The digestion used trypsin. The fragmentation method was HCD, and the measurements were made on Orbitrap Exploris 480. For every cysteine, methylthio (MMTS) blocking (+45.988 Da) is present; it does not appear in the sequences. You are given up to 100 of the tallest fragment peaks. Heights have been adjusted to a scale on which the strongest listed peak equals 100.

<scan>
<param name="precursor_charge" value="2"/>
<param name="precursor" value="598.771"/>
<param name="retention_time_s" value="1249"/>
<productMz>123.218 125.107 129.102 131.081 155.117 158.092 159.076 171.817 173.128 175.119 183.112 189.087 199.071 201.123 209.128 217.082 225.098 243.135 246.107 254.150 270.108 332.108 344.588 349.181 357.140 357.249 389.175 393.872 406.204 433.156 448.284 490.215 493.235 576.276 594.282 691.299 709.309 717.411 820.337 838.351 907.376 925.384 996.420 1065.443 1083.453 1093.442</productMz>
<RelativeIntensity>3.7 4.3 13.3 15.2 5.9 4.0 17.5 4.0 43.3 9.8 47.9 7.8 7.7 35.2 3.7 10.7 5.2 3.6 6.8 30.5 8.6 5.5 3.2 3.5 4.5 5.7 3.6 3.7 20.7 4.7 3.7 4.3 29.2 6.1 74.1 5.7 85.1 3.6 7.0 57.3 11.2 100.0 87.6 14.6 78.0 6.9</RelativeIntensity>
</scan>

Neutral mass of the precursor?
In daltons, 1195.527, from (m/z − 1.00728) × 2.

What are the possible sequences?
LSASEDTSGSSR
Chance of being right: 0.99

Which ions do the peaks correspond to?
  925.384 y(9)
  996.420 y(10)
  709.309 y(7)
  1083.453 y(11)
  594.282 y(6)
  838.351 y(8)
  183.112 b(2)-H2O
  173.128 a(2)
  201.123 b(2)
  254.150 b(3)-H2O
  493.235 y(5)
  406.204 y(4)
  159.076 int. SA
  131.081 int. SA-CO
  1065.443 y(11)-H2O
  907.376 y(9)-H2O
  217.082 int. SE
  175.119 y(1)
  189.087 int. TS
  199.071 int. SE-H2O
  820.337 y(8)-H2O
  246.107 int. SAS
  576.276 y(6)-H2O
  691.299 y(7)-H2O
  332.108 int. SED
  433.156 int. SEDT
  158.092 y(1)-NH3
  389.175 y(4)-NH3
  349.181 y(3)

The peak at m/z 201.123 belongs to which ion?
m/z 201.123 is identified as b(2), representing the first 2 residues (LS), charge 1+.

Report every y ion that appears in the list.
y1, y3, y4, y5, y6, y7, y8, y9, y10 and y11.

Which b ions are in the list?
b2.

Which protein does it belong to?
START domain-containing protein (AXG93_1154s1830, A0A176WRH8), residues 88 to 99.